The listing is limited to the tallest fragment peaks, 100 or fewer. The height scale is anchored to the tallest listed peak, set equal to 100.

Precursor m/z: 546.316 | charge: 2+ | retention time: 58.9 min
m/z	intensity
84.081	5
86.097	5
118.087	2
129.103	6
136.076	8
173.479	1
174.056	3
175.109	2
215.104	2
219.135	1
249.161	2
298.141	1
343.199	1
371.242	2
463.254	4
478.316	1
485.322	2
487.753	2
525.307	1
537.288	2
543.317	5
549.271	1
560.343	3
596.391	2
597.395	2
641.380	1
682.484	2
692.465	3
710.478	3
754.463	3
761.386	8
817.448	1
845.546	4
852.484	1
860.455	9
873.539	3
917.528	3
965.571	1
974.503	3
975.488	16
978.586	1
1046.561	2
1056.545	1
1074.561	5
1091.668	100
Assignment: KHIVYLYGV
How sure: 0.90
Matched intensity: 13%; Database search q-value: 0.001; Neutral mass: 1090.617 Da; Order not shown by the fragments: K1-V4
Peak labels: 84.081: Imm-K-NH3; 86.097: Imm-L/I; 118.087: y(1)+; 136.076: Imm-Y; 175.109: y(2)+; 478.316: b(4)+; 641.380: b(5)+; 754.463: b(6)+; 917.528: b(7)+

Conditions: The sample comes from Homo sapiens. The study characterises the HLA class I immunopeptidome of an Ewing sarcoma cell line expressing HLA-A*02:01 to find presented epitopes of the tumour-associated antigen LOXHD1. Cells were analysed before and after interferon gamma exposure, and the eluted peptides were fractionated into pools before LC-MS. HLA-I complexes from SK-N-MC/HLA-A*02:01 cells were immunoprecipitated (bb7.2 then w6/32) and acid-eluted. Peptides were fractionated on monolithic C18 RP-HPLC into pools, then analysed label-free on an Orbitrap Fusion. Enzyme field: none; sample not digested. The mass spectrometer was Orbitrap Fusion.